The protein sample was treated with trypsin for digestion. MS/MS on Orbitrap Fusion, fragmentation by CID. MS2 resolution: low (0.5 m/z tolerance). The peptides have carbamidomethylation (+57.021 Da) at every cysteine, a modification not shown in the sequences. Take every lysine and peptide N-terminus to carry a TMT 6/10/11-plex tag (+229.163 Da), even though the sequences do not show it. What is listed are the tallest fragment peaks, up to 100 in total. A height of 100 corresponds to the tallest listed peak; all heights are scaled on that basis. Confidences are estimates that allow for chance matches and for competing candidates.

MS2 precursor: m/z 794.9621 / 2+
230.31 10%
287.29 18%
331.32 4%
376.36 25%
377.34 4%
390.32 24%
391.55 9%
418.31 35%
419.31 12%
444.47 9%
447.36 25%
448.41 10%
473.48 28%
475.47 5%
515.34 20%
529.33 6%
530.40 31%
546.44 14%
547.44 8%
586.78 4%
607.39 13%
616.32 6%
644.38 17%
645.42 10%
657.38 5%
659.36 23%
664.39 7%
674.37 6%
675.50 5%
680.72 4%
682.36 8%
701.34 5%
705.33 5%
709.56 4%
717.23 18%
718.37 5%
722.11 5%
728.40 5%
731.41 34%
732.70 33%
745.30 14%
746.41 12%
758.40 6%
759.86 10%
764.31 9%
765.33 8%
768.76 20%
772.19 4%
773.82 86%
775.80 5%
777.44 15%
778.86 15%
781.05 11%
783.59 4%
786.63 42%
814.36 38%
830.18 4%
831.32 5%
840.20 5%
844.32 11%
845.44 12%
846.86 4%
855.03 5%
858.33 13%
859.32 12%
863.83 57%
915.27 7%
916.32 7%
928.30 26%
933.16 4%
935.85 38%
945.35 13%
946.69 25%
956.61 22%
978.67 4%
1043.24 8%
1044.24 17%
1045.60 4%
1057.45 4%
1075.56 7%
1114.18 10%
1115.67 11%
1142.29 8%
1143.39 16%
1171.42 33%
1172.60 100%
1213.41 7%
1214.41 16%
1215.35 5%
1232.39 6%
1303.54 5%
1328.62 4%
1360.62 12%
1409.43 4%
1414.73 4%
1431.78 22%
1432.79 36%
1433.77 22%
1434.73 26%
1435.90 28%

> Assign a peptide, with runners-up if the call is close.
GMPETLGQVAK [confident]

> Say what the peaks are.
b1 287.29 | y1 376.36 | y1 isotope 377.34 | a2 390.32 | b2 418.31 | b2 isotope 419.31 | y2 447.36 | y2 isotope 448.41 | y7^2 473.48 | b3 515.34 | y3 546.44 | a4 616.32 | b4 644.38 | b4 isotope 645.42 | y4-NH3 657.38 | y4 674.37 | b5-NH3 728.40 | y5 731.41 | b5 745.30

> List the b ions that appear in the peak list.
b1, b2, b3, b4 and b5.